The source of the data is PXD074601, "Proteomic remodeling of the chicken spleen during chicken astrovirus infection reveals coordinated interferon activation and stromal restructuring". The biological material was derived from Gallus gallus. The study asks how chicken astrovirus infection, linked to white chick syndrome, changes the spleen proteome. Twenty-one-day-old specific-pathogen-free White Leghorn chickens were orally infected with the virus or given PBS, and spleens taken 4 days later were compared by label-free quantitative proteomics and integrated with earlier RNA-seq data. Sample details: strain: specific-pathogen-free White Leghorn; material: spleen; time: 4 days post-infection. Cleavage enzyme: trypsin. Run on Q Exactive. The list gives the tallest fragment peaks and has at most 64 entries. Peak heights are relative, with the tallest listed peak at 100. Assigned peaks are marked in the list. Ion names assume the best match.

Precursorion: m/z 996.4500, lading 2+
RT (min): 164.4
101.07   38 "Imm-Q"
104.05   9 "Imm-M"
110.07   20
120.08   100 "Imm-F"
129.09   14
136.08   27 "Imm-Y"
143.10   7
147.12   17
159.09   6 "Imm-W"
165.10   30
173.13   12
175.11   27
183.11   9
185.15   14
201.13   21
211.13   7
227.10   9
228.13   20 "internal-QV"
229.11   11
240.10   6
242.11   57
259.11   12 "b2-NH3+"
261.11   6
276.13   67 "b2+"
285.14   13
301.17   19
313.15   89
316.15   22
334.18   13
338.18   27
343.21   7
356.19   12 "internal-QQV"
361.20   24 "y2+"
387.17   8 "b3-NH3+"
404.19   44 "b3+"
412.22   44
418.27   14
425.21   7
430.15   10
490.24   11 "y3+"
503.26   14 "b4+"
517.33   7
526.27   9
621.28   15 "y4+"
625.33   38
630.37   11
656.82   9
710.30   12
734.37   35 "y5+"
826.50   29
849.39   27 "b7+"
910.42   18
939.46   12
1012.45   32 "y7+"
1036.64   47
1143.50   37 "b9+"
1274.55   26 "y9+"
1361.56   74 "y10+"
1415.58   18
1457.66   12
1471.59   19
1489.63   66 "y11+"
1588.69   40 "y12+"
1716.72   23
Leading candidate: FQQVQSMMYDLMEWR
Confidence: 0.90
Competing matches: n/a
Mods: none; Matched intensity: 48%; Backbone bonds with an ion: 12 of 14; Protein: Dedicator of cytokinesis 2 (DOCK2, A0A8V0Y6F6); Position in protein: 127-141; Organism: Gallus gallus; Order taken from the database: F1-Q2, W14-R15